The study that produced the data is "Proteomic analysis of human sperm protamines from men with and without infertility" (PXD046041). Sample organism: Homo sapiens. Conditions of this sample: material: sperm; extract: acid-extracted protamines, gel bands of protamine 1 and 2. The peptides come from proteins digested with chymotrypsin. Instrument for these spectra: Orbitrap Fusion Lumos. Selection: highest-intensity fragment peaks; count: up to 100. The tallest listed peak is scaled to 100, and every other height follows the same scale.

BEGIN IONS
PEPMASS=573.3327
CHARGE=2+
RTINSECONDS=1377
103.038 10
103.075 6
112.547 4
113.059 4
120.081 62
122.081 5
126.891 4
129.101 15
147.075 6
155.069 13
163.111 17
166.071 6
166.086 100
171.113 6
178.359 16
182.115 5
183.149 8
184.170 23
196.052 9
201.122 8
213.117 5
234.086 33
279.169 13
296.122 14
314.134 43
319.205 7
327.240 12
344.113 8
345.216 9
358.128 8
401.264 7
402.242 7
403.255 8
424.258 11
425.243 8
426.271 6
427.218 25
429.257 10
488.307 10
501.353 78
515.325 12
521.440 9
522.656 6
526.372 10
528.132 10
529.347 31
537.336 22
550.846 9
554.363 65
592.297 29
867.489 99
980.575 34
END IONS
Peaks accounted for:
F immonium	120.081
y1	166.086
y2	279.169
int PTD-H2O	296.122
int PTD	314.134
b3	327.240
b4-NH3	424.258
b8-H2O++	425.243
int VVNL	426.271
int LPTD	427.218
a5	526.372
b5-NH3	537.336
b5	554.363
y5	592.297
b8	867.489
b9	980.575
ID: KVVNLPTDLF, 90%
Formula: C54H88N12O15
Share of listed intensity explained: 56%
Cleavages seen: 4 of 9
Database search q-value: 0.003